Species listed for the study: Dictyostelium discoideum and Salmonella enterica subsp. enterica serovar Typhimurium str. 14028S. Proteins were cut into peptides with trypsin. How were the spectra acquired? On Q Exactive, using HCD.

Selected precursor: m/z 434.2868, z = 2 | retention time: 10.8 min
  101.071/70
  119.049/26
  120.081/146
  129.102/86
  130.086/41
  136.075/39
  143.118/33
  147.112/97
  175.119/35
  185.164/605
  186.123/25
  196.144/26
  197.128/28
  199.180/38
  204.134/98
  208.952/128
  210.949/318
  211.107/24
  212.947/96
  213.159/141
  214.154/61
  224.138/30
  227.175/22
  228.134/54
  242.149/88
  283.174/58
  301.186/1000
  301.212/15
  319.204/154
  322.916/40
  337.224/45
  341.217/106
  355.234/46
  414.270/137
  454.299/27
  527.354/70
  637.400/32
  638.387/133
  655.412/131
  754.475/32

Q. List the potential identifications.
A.
* LVQIIPGK (0.99)

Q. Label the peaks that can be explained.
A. 301.186 (y3+), 185.164 (a2+), 213.159 (b2+), 414.270 (y4+), 638.387 (y6-NH3+), 655.412 (y6+), 341.217 (b3+), 204.134 (y2+), 147.112 (y1+), 242.149 (int(QI)), 129.102 (y1-H2O+), 101.071 (Imm-Q), 527.354 (y5+), 214.154 (int(QI-CO)), 283.174 (y3-H2O+), 228.134 (int(VQ)), 355.234 (int(QII)), 130.086 (y1-NH3+), 199.180 (int(II-CO)), 754.475 (y7+), 454.299 (b4+), 186.123 (y2-H2O+), 227.175 (int(II))

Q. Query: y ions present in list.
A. y1, y2, y3, y4, y5, y6 and y7.